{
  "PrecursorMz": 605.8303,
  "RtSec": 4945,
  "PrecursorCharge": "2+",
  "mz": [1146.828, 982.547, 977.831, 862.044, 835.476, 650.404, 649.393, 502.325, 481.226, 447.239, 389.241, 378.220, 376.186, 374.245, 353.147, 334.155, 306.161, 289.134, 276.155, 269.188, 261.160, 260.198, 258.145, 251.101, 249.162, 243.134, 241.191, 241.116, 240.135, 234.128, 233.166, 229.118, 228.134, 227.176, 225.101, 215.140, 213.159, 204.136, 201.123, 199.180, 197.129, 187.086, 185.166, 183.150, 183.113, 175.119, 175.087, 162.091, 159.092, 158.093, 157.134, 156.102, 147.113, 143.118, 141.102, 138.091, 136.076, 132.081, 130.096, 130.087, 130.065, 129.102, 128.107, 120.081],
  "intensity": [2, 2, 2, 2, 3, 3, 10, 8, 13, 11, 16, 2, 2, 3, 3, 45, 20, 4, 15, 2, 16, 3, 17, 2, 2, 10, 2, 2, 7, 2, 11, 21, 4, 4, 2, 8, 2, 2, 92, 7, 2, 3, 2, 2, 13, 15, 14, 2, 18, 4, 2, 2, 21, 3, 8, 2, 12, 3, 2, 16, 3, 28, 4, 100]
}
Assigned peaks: 147.113 (y1) | 276.155 (y2) | 389.241 (y3) | 502.325 (y4) | 649.393 (y5) | 835.476 (y6) | 982.547 (y7) | 229.118 (b2) | 376.186 (b3) | 129.102 (y1-H2O) | 130.087 (y1-NH3) | 258.145 (y2-H2O) | 201.123 (a2) | 199.180 (int(LI-CO)) | 215.140 (int(IE-CO)) | 227.176 (int(LI)) | 233.166 (int(LF-CO)) | 243.134 (int(IE)) | 261.160 (int(LF)) | 306.161 (int(FW-CO)) | 334.155 (int(FW)) | 374.245 (int(FLI)) | 447.239 (int(LFW)) | 481.226 (int(FWF)) | 120.081 (F immonium) | 159.092 (W immonium)
Match: DLFWFLIEK (high)
Formula: C62H87N11O14; Monoisotopic mass: 1209.6434 Da; Precursor mass error: +2.2 ppm; Share of listed intensity explained: 78%; Cleavages seen: 7 of 8; Species: Treponema denticola; Neutral mass: 1209.646 Da

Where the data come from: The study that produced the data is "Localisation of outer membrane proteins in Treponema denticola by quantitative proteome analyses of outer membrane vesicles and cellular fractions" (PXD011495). Sample: Treponema denticola ATCC 35405. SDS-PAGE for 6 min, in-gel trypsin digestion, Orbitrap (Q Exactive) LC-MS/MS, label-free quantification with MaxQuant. Experimental condition: strain: ATCC 35405. Digestion protease: trypsin. The fragmentation method was HCD, and the measurements were made on Q Exactive.